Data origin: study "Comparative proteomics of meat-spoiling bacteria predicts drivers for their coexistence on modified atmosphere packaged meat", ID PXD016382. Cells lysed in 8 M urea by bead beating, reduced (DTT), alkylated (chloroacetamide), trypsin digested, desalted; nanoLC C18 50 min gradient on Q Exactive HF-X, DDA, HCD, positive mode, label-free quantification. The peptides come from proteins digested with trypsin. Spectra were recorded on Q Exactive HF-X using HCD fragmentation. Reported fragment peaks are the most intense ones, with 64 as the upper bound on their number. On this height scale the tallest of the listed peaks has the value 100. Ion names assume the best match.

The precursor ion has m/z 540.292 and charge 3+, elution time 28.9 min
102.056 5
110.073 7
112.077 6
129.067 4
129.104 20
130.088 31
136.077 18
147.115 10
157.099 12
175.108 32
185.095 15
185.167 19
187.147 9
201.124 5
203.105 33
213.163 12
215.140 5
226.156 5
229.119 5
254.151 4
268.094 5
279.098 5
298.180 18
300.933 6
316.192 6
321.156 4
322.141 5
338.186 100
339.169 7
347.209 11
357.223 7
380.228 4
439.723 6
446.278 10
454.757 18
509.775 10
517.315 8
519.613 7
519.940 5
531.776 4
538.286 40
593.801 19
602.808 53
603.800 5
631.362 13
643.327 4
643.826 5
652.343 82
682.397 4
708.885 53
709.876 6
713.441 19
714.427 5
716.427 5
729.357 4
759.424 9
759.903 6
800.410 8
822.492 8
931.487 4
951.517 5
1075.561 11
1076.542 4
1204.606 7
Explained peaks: 347.209 y3, 446.278 y4, 517.315 y5, 631.362 y6, 380.228 y7++, 509.775 y10++, 1075.561 y11, 538.286 y11++, 1204.606 y12, 602.808 y12++, 652.343 y13++, 708.885 y14++, 203.105 b2, 316.192 b3, 593.801 y12-H2O++, 643.826 y13-NH3++, 185.095 b2-H2O, 298.180 b3-H2O, 175.108 a2, 185.167 internal IV-CO, 187.147 internal TI-CO, 213.163 internal IV, 215.140 internal TI, 102.056 immonium E
Interpretation: TTIVEGSGDKNAVATR
How sure: firm, 99%
Mods: none
Molecular formula: C66H115N21O26
Monoisotopic mass: 1617.8322 Da
Matched intensity: 54%
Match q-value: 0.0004
Peptide ends: one end was not made by the enzyme
Order taken from the database: S7-D9, A14-R16